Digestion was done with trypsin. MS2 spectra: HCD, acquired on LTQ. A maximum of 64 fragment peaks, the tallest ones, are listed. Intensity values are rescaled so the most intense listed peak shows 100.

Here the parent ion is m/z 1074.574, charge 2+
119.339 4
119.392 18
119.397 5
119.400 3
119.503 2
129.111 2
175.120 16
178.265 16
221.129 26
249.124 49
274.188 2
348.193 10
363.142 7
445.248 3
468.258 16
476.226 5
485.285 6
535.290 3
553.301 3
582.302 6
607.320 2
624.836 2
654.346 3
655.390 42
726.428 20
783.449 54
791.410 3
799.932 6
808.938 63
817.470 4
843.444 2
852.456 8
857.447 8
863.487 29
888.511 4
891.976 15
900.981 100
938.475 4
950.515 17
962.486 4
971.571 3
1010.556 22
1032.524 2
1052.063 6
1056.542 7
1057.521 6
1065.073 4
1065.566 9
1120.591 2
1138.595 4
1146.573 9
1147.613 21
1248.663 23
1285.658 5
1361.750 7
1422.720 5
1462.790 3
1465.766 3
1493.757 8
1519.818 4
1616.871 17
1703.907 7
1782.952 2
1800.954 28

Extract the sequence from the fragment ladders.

Precursor neutral mass is 2147.133 Da (m/z 1074.574, charge state 2+).

y series | from C-terminus | start H2O + H+ (19.018):
y1 175.120: +156.102 = R
y2 274.188: +99.068 = V
y 655.390: +381.202 = a gap, not read here
y 726.428: +71.038 = A
y 863.487: +137.059 = H
y 1010.556: +147.069 = F
y 1147.613: +137.057 = H
y 1248.663: +101.050 = T
y 1361.750: +113.087 = L/I
y 1462.790: +101.040 = T
y 1519.818: +57.028 = G
y 1616.871: +97.053 = P
y 1703.907: +87.036 = S
y 1800.954: +97.047 = P
Remaining mass between the last y ion and MH+: 347.19 = a gap, not read here

From a start of one proton (1.007), the b ions read from the N-terminal end:
b2 249.124: +248.117 = possibly F + T (order not shown)
b3 348.193: +99.069 = V
b4 445.248: +97.055 = P
b 1138.595: +693.347 = a gap, not read here
b 1285.658: +147.063 = F
b 1422.720: +137.062 = H
b 1493.757: +71.037 = A

That gives <gap 248.117>VPSPGTLTHFHA<gap 381.202>VR; these steps do not settle the rest. Each L may be isoleucine.

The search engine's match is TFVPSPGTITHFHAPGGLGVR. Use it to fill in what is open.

- TF: calculated 248.116, observed 248.117
- PGGLG: calculated 381.201, observed 381.202
Total: 2147.128 Da calculated, 2147.133 Da from the precursor.

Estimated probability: 99%
Fragment ions:
| m/z | ion |
|---|---|
| 175.120 | y1 |
| 274.188 | y2 |
| 655.390 | y7 |
| 726.428 | y8 |
| 863.487 | y9 |
| 1010.556 | y10 |
| 1147.613 | y11 |
| 1248.663 | y12 |
| 624.836 | y12^2 |
| 1361.750 | y13 |
| 1462.790 | y14 |
| 1519.818 | y15 |
| 1616.871 | y16 |
| 808.938 | y16^2 |
| 1703.907 | y17 |
| 852.456 | y17^2 |
| 1800.954 | y18 |
| 900.981 | y18^2 |
| 950.515 | y19^2 |
| 249.124 | b2 |
| 348.193 | b3 |
| 445.248 | b4 |
| 1138.595 | b11 |
| 1285.658 | b12 |
| 1422.720 | b13 |
| 1493.757 | b14 |
| 799.932 | y16-H2O^2 |
| 843.444 | y17-H2O^2 |
| 1782.952 | y18-H2O |
| 891.976 | y18-H2O^2 |
| 1120.591 | b11-H2O |
| 221.129 | a2 |
| 1465.766 | a14 |
| 1065.566 | precursor-H2O^2 |
| 553.301 | internal-PSPGTI |
| 607.320 | internal-PGTITH |